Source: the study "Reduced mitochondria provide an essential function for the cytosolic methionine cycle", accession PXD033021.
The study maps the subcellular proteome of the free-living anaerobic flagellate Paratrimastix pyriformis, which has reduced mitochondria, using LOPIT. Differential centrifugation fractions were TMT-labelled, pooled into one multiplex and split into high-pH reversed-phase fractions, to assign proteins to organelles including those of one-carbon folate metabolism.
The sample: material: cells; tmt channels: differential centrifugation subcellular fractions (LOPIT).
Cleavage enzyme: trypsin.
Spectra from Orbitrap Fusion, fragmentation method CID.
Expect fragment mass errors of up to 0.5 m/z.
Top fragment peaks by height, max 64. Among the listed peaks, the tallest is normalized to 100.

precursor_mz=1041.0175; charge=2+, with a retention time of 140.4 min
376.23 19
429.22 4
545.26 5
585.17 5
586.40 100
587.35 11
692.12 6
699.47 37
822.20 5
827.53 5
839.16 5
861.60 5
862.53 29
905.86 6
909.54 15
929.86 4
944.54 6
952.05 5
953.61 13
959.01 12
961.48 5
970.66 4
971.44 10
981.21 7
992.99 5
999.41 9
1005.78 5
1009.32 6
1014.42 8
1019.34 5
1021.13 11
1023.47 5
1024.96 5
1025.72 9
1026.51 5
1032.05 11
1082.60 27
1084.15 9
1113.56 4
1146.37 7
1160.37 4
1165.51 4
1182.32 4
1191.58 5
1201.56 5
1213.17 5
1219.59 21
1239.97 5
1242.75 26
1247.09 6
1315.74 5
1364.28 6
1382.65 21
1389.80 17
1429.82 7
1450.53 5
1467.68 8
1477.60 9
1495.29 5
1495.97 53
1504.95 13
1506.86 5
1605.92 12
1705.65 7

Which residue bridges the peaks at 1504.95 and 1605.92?
The peaks are 100.97 apart, matching threonine (T) with residue mass 101.05.

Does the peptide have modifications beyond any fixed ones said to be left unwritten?
Yes, the peptide carries carbamidomethylation on C9 and a TMT 6/10/11-plex tag on K16.

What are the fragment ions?
376.23 y1
586.40 y3
587.35 y3 13C
699.47 y4
862.53 y5
971.44 a9
999.41 b9
1025.72 y6
1032.05 precursor-H2O 2+
1082.60 y7
1191.58 a11
1201.56 b11-H2O
1219.59 b11
1242.75 y8
1382.65 b12
1389.80 y9
1467.68 a13
1477.60 b13-H2O
1495.97 b13
1504.95 y10
1605.92 y11
1705.65 b15

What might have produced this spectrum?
{"FGGDVTDFC(+57.02)GYYLPIK(+229.16)": 0.99}

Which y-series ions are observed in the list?
y1, y3, y4, y5, y6, y7, y8, y9, y10 and y11.

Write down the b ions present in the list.
b9, b11, b12, b13 and b15.